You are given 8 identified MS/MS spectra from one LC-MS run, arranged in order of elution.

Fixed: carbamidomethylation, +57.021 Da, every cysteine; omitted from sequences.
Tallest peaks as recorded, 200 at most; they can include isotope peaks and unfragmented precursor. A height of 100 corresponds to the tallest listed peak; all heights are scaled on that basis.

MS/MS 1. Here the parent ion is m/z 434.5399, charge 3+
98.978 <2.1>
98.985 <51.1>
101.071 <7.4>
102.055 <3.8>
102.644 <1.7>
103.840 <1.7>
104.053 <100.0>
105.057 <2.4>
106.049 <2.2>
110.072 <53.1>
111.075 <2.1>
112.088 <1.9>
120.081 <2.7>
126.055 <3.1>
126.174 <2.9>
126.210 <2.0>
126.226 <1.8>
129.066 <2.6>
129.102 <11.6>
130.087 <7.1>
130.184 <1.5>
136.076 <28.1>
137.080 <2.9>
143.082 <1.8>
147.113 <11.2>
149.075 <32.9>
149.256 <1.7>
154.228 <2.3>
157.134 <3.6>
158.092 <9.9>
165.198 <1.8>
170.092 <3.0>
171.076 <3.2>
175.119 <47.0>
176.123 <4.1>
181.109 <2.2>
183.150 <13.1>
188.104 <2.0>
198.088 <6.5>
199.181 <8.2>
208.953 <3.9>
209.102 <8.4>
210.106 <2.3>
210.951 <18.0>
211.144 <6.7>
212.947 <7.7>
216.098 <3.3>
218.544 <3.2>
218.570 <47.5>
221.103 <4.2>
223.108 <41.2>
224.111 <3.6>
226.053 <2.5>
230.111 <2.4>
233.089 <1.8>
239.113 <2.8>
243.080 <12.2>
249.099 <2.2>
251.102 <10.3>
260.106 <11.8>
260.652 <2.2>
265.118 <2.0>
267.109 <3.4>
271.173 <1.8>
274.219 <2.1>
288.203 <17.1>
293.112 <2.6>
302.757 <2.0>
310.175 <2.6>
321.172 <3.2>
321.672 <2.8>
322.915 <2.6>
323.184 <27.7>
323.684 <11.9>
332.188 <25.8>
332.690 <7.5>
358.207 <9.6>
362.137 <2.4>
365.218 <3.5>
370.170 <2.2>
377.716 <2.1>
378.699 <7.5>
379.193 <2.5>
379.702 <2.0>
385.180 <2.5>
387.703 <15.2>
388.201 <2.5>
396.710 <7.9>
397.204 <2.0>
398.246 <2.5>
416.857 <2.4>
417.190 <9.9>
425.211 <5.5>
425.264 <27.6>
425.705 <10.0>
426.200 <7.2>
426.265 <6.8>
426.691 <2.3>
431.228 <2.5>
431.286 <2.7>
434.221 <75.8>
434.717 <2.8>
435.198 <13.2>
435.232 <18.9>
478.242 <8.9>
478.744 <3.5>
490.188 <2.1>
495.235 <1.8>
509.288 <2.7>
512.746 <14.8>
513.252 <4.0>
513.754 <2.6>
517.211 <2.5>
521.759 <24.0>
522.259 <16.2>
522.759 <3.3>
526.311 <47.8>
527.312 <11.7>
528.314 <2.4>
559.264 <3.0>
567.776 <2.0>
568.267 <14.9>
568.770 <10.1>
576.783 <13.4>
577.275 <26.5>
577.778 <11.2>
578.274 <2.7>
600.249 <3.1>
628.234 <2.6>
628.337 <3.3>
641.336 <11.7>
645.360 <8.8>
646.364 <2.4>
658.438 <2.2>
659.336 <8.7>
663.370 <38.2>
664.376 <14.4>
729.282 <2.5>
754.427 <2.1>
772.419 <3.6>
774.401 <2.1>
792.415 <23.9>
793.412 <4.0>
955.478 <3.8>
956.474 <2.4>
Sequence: MQSYEHTHLR
How sure: confident
Monoisotopic mass: 1300.5983 Da; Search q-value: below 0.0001; Protein's organism: Drosophila melanogaster; Precursor neutral mass: 1300.598 Da; Order not fixed by the main ion series: M1-Q2
Identified fragments:
101.071: Q immonium
102.055: E immonium
104.053: M immonium
105.057: M immonium iso1
110.072: H immonium
111.075: H immonium iso1
112.088: R-17 immonium
136.076: Y immonium
137.080: Y immonium iso1
158.092: y1-17
175.119: y1
176.123: y1 iso1
188.104: QS-28 internal
198.088: QS-18 internal
216.098: QS internal
221.103: HT-18 internal
223.108: SY-28 internal
224.111: SY-28 internal iso1
239.113: HT internal
243.080: b2-17
249.099: EH-18 internal
251.102: SY internal
260.106: b2
265.118: YE-28 internal
267.109: EH internal
288.203: y2
293.112: YE internal
323.184: y5-18^2
323.684: y5-18^2 iso1
332.188: y5^2
332.690: y5^2 iso1
387.703: y6-18^2
388.201: y6-18^2 iso1
396.710: y6^2
425.264: y3
426.265: y3 iso1
478.242: y7^2
478.744: y7^2 iso1
509.288: y4-17
521.759: y8^2
522.259: y8^2 iso1
522.759: y8^2 iso2
526.311: y4
527.312: y4 iso1
528.314: y4 iso2
576.783: y9-18^2
577.275: y9-17^2
577.778: y9-17^2 iso1
578.274: y9-17^2 iso2
645.360: y5-18
646.364: y5-18 iso1
663.370: y5
664.376: y5 iso1
774.401: y6-18
792.415: y6
793.412: y6 iso1
955.478: y7
956.474: y7 iso1

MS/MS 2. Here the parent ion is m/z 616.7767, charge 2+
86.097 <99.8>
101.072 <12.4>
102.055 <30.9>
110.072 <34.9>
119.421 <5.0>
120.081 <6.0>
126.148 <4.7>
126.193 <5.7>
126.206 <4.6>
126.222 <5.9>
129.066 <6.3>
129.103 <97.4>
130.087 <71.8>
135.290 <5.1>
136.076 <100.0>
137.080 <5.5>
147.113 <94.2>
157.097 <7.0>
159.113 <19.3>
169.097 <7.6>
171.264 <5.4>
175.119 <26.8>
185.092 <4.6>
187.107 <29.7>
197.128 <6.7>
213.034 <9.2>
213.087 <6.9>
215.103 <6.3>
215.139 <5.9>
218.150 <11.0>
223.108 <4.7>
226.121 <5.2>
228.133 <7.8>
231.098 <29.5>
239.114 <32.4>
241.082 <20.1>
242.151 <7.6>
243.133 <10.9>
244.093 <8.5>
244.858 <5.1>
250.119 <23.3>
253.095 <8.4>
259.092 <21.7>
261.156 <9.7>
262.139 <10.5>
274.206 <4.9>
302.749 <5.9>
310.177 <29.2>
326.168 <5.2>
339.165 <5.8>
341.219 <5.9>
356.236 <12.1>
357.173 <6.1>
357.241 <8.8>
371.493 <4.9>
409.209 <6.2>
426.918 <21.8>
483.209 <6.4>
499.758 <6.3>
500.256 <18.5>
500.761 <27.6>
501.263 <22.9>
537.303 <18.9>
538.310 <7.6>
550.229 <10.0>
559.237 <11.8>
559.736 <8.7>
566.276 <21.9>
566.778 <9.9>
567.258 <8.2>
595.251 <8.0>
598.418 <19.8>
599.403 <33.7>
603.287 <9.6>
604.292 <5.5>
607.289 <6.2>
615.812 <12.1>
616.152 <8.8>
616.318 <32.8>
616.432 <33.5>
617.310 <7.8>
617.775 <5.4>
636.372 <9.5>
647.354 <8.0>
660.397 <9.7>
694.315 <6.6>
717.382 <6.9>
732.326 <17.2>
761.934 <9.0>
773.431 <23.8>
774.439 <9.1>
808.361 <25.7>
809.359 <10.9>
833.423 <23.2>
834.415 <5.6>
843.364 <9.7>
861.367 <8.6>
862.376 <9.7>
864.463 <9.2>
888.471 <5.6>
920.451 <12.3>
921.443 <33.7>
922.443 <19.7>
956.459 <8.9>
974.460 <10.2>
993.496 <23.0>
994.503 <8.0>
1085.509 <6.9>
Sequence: EELEEGHFDK
How sure: confident
Monoisotopic mass: 1231.5357 Da; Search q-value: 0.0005; Protein's organism: Drosophila melanogaster; Precursor neutral mass: 1231.539 Da; Order not fixed by the main ion series: G6-H7
Identified fragments:
86.097: L/I immonium
102.055: a1
110.072: H immonium
120.081: F immonium
129.103: y1-18
130.087: y1-17
147.113: y1
231.098: a2
241.082: b2-18
259.092: b2
262.139: y2
409.209: y3
483.209: b4-18
603.287: y5
604.292: y5 iso1
732.326: y6
843.364: y7-18
861.367: y7
956.459: y8-18
974.460: y8

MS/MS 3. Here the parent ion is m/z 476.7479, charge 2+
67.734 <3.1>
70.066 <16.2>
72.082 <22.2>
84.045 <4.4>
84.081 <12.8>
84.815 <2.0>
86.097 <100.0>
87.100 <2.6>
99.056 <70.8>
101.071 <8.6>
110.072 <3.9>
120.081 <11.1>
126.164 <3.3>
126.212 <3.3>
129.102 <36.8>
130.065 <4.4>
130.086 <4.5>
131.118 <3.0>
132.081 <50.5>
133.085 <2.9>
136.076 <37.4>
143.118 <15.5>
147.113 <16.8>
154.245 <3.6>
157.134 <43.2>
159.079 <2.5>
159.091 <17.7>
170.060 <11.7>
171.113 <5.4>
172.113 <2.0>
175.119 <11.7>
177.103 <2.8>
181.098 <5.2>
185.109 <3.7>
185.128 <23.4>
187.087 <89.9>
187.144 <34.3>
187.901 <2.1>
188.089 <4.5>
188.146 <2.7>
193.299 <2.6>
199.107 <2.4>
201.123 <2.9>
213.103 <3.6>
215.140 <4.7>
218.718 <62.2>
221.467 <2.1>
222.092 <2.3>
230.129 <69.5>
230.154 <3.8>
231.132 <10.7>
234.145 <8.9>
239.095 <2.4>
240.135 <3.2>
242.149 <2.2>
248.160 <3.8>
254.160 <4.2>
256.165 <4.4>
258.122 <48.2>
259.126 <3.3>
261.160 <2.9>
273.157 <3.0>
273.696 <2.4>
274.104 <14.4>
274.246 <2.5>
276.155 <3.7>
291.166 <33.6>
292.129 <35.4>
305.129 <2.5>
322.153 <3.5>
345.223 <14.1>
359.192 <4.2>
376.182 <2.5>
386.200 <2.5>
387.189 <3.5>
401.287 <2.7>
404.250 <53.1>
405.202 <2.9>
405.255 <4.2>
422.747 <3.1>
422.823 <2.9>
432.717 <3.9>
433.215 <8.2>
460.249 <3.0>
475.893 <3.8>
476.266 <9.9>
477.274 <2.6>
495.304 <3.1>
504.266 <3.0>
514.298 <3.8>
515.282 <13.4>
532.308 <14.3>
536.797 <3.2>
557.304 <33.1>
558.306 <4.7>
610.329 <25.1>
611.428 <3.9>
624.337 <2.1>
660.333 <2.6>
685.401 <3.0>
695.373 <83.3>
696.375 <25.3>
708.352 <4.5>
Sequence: AWYQLGSK
How sure: confident
Monoisotopic mass: 951.4814 Da; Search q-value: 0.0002; Precursor neutral mass: 951.481 Da; Order not fixed by the main ion series: A1-W2
Identified fragments:
84.045: Q-17 immonium
84.081: K-17 immonium
86.097: L/I immonium
87.100: L/I immonium iso1
101.071: Q immonium
129.102: y1-18
130.086: y1-17
136.076: Y immonium
147.113: y1
159.091: W immonium
230.129: a2
231.132: a2 iso1
234.145: y2
258.122: b2
259.126: b2 iso1
273.157: y3-18
291.166: y3
386.200: QLGS internal
404.250: y4
405.255: y4 iso1
432.717: y7-17^2
514.298: y5-18
515.282: y5-17
532.308: y5
695.373: y6
696.375: y6 iso1

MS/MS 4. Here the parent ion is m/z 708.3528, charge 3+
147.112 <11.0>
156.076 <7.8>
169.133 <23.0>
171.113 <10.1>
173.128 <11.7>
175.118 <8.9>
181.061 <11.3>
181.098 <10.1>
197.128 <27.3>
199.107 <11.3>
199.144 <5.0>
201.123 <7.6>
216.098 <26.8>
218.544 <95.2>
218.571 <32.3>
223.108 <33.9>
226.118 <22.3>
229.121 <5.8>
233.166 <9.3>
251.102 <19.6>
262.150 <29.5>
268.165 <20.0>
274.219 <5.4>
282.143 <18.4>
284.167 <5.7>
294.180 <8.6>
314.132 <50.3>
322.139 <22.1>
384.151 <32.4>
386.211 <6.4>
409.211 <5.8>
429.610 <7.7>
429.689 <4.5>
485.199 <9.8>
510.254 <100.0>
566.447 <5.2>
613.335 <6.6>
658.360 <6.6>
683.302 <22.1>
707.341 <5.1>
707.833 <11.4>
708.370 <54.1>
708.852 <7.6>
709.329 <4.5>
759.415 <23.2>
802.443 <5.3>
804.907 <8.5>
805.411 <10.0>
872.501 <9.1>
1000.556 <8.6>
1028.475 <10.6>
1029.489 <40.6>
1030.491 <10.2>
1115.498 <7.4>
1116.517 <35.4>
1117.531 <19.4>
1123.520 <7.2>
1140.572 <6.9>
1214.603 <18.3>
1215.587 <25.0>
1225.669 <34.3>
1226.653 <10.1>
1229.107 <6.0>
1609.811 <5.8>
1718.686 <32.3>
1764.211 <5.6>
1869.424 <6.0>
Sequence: SQPTTPNGDPQQLTFNLHK
How sure: probable
Monoisotopic mass: 2122.0443 Da; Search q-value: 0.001; Protein's organism: Drosophila melanogaster; Precursor neutral mass: 2122.037 Da; Order not fixed by the main ion series: S1-Q2, P3-T5, P6-D9, P10-Q11, F15-L17
Identified fragments:
147.112: y1
216.098: b2
284.167: y2
613.335: y10^2
658.360: y5
759.415: y6
804.907: y14^2
805.411: y14^2 iso1
872.501: y7
1000.556: y8
1123.520: b11
1225.669: y10

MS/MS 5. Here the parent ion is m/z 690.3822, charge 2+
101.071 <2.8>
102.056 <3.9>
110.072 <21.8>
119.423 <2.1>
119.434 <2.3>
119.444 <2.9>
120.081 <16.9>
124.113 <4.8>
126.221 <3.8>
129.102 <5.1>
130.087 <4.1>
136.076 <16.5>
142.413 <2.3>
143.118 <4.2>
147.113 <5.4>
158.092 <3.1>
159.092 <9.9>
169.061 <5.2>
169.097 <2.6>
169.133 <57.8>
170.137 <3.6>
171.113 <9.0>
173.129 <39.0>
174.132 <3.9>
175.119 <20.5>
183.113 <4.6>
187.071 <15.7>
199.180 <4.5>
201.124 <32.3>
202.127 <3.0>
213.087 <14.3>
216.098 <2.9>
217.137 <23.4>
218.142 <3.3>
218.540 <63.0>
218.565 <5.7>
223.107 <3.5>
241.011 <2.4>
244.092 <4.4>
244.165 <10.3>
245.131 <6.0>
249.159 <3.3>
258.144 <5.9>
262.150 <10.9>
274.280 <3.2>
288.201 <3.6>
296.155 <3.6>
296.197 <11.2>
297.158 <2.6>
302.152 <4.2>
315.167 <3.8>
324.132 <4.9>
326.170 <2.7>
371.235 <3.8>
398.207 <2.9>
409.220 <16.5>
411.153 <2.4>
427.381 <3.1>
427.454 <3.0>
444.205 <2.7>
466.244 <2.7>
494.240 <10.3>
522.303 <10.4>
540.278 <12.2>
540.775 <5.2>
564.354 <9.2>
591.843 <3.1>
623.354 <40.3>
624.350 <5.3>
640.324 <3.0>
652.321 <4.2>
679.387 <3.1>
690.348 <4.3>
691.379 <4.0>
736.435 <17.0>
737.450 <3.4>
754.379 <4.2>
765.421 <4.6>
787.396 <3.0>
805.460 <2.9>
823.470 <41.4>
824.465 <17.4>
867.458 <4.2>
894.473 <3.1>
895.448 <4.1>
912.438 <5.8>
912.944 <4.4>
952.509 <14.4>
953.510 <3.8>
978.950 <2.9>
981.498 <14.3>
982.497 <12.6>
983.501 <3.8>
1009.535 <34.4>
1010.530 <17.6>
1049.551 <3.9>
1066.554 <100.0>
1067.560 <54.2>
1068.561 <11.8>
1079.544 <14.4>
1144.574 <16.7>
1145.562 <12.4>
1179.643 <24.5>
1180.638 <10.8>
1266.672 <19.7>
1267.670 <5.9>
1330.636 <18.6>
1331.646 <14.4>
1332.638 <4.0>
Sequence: ISLGGESITLFSR
How sure: confident
Monoisotopic mass: 1378.7456 Da; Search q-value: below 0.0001; Precursor neutral mass: 1378.750 Da; Order not fixed by the main ion series: none
Identified fragments:
102.056: E immonium
120.081: F immonium
143.118: LG-28 internal
158.092: y1-17
169.061: GE-18 internal
171.113: LG internal
173.129: a2
174.132: a2 iso1
175.119: y1
183.113: b2-18
187.071: GE internal
201.124: b2
202.127: b2 iso1
244.092: GGE internal
258.144: SLG internal
262.150: y2
296.197: b3-18
315.167: SLGG internal
371.235: b4
409.220: y3
522.303: y4
623.354: y5
736.435: y6
805.460: y7-18
823.470: y7
952.509: y8
953.510: y8 iso1
1009.535: y9
1010.530: y9 iso1
1066.554: y10
1067.560: y10 iso1
1068.561: y10 iso2
1179.643: y11
1180.638: y11 iso1
1266.672: y12
1267.670: y12 iso1
Looks chimeric with: LMGLGEHWYSESNYILR (3+), giving b2 245.131, y2 288.201, b3 302.152, y4 564.354, y6 765.421, y7 894.473, y8 981.498, y10 1330.636

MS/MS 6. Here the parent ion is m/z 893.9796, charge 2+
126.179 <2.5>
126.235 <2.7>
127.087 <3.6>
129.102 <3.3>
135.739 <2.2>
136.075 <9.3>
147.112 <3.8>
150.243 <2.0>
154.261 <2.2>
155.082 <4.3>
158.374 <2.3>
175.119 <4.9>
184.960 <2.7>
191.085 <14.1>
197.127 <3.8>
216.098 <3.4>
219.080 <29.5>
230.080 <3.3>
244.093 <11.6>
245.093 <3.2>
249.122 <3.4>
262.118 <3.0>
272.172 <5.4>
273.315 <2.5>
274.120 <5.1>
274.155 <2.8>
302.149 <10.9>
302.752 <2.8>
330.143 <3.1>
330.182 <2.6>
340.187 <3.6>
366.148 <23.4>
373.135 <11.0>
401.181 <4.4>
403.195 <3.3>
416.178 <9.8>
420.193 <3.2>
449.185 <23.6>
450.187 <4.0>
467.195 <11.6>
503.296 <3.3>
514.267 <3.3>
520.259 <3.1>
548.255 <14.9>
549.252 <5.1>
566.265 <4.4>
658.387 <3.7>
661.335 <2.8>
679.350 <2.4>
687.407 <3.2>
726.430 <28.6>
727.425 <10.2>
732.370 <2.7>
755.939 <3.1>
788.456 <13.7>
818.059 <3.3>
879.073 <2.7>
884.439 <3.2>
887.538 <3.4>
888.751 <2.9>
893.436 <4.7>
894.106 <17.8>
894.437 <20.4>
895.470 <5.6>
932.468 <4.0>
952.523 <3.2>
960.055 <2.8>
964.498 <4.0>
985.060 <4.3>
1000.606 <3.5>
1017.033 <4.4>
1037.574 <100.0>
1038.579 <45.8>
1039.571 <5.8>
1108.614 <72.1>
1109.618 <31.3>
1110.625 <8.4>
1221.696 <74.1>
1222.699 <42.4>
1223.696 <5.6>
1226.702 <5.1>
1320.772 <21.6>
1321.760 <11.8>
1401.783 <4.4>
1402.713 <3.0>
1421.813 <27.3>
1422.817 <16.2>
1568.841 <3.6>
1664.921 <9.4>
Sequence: M[+15.9949]AFTVIAPVDLNLNPR
How sure: confident
Monoisotopic mass: 1785.9447 Da; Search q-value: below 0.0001; Protein's organism: Drosophila melanogaster; Precursor neutral mass: 1785.945 Da; Order not fixed by the main ion series: M1-A2, P8-D10, L11-N14
Identified fragments:
155.082: b2-64
175.119: y1
191.085: a2
197.127: PV internal
219.080: b2
249.122: FT internal
272.172: y2
302.149: b3-64
366.148: b3
403.195: b4-64
449.185: b4-18
450.187: b4-18 iso1
467.195: b4
548.255: b5-18
566.265: b5
661.335: b6-18
679.350: b6
726.430: y6
732.370: b7-18
1037.574: y9
1038.579: y9 iso1
1108.614: y10
1109.618: y10 iso1
1110.625: b11-64
1221.696: y11
1222.699: y11 iso1
1223.696: y11 iso2
1320.772: y12
1421.813: y13
1422.817: y13 iso1

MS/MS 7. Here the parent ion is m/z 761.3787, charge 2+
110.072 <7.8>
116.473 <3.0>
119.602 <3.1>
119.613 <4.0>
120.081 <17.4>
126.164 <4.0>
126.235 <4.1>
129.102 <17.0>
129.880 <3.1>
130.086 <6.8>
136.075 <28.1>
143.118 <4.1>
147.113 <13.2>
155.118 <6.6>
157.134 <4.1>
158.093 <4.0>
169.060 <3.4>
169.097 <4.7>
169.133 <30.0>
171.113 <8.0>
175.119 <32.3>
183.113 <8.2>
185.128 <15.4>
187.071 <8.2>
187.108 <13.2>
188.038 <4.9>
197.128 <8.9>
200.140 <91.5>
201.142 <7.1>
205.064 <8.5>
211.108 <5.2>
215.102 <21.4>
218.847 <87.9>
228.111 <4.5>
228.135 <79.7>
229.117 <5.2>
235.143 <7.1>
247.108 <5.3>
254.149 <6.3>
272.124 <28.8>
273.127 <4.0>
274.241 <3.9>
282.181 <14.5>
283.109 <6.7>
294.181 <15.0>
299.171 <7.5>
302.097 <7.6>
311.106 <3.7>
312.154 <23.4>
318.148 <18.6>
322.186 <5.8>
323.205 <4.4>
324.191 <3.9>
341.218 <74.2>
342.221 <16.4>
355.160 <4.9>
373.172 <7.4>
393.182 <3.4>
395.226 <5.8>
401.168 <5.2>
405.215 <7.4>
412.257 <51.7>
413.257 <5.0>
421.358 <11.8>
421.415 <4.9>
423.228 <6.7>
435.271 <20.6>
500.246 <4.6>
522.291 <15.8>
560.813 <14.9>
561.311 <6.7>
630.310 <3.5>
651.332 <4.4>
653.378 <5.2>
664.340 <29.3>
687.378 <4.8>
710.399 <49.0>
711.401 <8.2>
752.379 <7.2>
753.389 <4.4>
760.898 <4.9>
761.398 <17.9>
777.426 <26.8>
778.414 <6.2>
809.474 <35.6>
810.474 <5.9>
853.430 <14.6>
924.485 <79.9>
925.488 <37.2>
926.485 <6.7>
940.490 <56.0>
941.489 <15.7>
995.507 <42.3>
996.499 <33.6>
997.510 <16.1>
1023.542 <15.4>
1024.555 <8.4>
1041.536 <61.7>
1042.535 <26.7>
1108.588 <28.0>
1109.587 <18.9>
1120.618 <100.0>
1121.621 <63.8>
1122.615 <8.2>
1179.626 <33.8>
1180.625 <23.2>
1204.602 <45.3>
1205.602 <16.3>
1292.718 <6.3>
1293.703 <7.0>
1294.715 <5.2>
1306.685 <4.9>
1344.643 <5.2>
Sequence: LGM[+15.9949]YTYLNDLFR
How sure: probable
Monoisotopic mass: 1520.7334 Da; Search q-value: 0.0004; Protein's organism: Drosophila melanogaster; Precursor neutral mass: 1520.743 Da; Order not fixed by the main ion series: L1-G2, N8-D9
Identified fragments:
120.081: F immonium
136.075: Y immonium
143.118: a2
158.093: y1-17
171.113: b2
175.119: y1
254.149: b3-64
318.148: b3
322.186: y2
435.271: y3
664.340: y5
777.426: y6
940.490: y7
941.489: y7 iso1
1041.536: y8
1042.535: y8 iso1
1204.602: y9
1205.602: y9 iso1
Looks chimeric with: NLLAIAATTEVEFK (2+), giving y1 147.113, b2 228.135, y2 294.181, b3 341.218, b4 412.257, y4 522.291, y5 651.332, y6 752.379, y7 853.430, y9 995.507, y10 1108.588, y11 1179.626, y12 1292.718

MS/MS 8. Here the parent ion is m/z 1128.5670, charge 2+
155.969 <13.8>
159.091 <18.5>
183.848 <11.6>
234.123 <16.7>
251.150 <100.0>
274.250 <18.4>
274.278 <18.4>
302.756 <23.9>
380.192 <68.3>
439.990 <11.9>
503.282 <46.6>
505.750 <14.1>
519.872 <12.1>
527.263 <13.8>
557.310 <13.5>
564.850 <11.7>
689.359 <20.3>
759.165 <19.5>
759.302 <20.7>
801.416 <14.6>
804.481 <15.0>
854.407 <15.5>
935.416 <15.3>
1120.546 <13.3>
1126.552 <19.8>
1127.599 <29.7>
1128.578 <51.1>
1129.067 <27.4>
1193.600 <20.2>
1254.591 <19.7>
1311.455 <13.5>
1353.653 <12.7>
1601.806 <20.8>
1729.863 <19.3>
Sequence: LHEFLQDLEELAEWVQEK
How sure: probable
Monoisotopic mass: 2255.1110 Da; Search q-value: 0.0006; Precursor neutral mass: 2255.119 Da; Order not fixed by the main ion series: L1-H2, L5-E10, L11-E13, V15-K18
Identified fragments:
159.091: W immonium
251.150: b2
380.192: b3
503.282: y4
527.263: b4
689.359: y5
1254.591: b10
1729.863: y14

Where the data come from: The sample was sourced from Drosophila melanogaster. Recorded for this sample: material: flight muscle. Peptides were produced with trypsin as the protease. Spectra were recorded on Q Exactive HF using HCD fragmentation.